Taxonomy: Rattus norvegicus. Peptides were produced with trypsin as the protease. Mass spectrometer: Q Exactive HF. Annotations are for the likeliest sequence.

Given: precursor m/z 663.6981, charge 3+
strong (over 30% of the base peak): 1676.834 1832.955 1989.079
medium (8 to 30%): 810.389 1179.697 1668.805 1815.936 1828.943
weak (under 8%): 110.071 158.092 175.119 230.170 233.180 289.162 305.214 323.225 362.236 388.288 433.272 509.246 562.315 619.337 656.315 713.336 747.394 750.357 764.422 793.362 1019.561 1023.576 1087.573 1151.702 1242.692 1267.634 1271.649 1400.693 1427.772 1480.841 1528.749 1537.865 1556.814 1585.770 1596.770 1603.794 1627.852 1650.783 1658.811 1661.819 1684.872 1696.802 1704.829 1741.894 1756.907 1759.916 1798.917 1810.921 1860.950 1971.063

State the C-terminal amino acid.
R, that is, arginine.

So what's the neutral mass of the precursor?
By the relation M = (m/z − 1.00728) × 3, M is 1988.072 Da.

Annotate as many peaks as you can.
175.119: y(1) | 289.162: y(3) | 509.246: y(5) | 656.315: y(6) | 713.336: y(7) | 810.389: y(8) | 1242.692: y(9) | 1427.772: y(11) | 1556.814: y(12) | 1627.852: y(13) | 362.236: b(1) | 433.272: b(2) | 562.315: b(3) | 619.337: b(4) | 747.394: b(5) | 1179.697: b(6) | 1480.841: b(9) | 1537.865: b(10) | 158.092: y(1)-NH3 | 793.362: y(8)-NH3 | 1151.702: a(6) | 1989.079: precursor | 305.214: cleaved tag

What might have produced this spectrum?
(+304.21)-GAEGQK(+304.21)PGFGYGGR
Probability: 99%

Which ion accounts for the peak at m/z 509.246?
Ion y(5) is the peak at m/z 509.246: the last 5 residues (GYGGR), charge 1+.

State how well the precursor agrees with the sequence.
Error 0.0 ppm vs. calculated m/z 663.6981.